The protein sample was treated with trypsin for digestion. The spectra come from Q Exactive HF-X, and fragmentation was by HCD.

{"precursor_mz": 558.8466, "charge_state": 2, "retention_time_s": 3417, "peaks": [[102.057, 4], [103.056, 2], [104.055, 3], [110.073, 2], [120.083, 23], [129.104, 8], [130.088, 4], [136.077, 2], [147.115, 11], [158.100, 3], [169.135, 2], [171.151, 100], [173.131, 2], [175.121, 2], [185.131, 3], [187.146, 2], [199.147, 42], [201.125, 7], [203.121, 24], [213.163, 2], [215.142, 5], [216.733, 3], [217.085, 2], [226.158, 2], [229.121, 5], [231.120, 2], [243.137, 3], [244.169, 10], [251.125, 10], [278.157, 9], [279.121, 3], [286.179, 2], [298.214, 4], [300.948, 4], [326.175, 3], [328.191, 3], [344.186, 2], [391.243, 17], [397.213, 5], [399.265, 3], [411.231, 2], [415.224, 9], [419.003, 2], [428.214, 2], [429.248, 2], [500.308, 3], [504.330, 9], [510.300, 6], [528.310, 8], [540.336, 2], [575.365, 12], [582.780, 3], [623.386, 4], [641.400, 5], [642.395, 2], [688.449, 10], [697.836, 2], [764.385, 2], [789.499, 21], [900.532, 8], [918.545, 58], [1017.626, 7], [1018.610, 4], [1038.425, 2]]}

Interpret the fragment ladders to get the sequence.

Given a precursor m/z of 558.8466 and a charge of 2+, the neutral mass equals 1115.679 Da.

y series (read from the C-terminus; start 19.018, water plus a proton):
y1 147.115: +128.097 = K
y2 278.157: +131.042 = M
y3 391.243: +113.086 = L/I
y4 504.330: +113.087 = L/I
y5 575.365: +71.035 = A
y6 688.449: +113.084 = L/I
y7 789.499: +101.050 = T
y8 918.545: +129.046 = E
From the last y ion to the intact peptide (MH+): 198.14 = a mass that would fit V + V

Starting from a proton (1.007), the b series reads from the N-terminus:
b2 199.147: +198.140 = a mass that would fit V + V
b3 328.191: +129.044 = E

So far the sequence reads {198.140}ETLALLMK, with masses in place of the unread parts. Any L could be I.

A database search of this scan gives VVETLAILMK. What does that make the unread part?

198.140: VV, 198.137 by calculation
Total: 1115.662 Da calculated, 1115.679 Da from the precursor.

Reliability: very high, 99%
Labelled peaks: a2 at 171.151, y8 at 918.545, b2 at 199.147, y7 at 789.499, y3 at 391.243, y5 at 575.365, y1 at 147.115, y6 at 688.449, int(ETLA) at 415.224, y2 at 278.157, y4 at 504.330, y8-H2O at 900.532, y1-H2O at 129.104, int(VE-CO) at 201.125, int(VE) at 229.121, int(TL) at 215.142, imm(E) at 102.057, int(LAI) at 298.214, y1-NH3 at 130.088, y9-H2O²⁺ at 500.308, int(ETL-H2O) at 326.175, imm(M) at 104.055, int(LA) at 185.131, int(TLAI) at 399.265, b3 at 328.191, int(ETL) at 344.186, int(TL-CO) at 187.146, int(TLA) at 286.179, b4-H2O at 411.231